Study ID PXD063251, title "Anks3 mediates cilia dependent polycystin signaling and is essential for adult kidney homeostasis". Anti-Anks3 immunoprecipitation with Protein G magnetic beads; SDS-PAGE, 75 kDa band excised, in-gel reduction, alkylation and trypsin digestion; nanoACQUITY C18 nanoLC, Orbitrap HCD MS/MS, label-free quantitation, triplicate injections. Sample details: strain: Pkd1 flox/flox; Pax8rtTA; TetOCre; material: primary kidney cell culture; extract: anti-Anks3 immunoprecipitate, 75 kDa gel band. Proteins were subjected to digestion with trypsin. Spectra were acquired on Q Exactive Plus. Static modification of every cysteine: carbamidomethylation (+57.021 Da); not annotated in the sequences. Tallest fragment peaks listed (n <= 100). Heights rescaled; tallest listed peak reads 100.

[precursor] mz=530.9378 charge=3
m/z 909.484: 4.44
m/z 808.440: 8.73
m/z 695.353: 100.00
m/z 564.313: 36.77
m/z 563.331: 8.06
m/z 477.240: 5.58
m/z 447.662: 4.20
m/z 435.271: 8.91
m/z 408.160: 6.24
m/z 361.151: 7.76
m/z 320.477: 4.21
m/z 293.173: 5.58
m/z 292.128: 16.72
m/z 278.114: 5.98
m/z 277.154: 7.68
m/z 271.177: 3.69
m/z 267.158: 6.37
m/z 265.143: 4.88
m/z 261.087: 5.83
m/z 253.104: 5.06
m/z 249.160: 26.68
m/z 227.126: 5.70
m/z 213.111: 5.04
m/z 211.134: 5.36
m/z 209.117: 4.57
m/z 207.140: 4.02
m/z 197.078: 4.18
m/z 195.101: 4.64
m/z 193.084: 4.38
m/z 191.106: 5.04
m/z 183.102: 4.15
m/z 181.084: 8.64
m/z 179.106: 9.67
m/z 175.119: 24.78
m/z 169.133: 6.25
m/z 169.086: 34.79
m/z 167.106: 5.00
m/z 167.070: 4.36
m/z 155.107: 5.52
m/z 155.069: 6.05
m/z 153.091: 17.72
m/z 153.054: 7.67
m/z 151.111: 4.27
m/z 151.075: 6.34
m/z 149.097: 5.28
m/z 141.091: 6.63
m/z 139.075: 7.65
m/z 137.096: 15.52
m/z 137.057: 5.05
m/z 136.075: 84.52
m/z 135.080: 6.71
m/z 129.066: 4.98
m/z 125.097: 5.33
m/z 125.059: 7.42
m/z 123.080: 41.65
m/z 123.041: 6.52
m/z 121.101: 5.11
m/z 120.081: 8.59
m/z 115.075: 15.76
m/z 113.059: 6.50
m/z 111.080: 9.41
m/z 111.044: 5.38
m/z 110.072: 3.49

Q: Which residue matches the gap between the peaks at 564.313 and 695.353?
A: The observed gap, 131.040, agrees with the residue mass of methionine (M), 131.040.

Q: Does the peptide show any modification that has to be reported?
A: None.

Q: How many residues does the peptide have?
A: The peptide is 13 residues long.

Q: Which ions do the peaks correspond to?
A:
* 175.119 = y1
* 435.271 = y3
* 564.313 = y4
* 695.353 = y5
* 808.440 = y6
* 909.484 = y7
* 129.066 = b2
* 292.128 = b3
* 271.177 = y2-NH3
* 249.160 = internal-YI-CO
* 261.087 = internal-ME
* 277.154 = internal-YI
* 278.114 = internal-YN
* 408.160 = internal-MEF
* 120.081 = Imm-F
* 136.075 = Imm-Y

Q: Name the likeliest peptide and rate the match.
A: GAYIYNTLMEFIR
Estimated probability: 99%

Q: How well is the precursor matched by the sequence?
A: The calculated m/z is 530.9377, so the error is +0.2 ppm.

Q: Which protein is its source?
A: Threonine--tRNA ligase 1, cytoplasmic (Tars1, Q9D0R2), residues 348 to 360.

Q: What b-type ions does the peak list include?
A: b2 and b3.

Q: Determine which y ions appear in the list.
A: y1, y3, y4, y5, y6 and y7.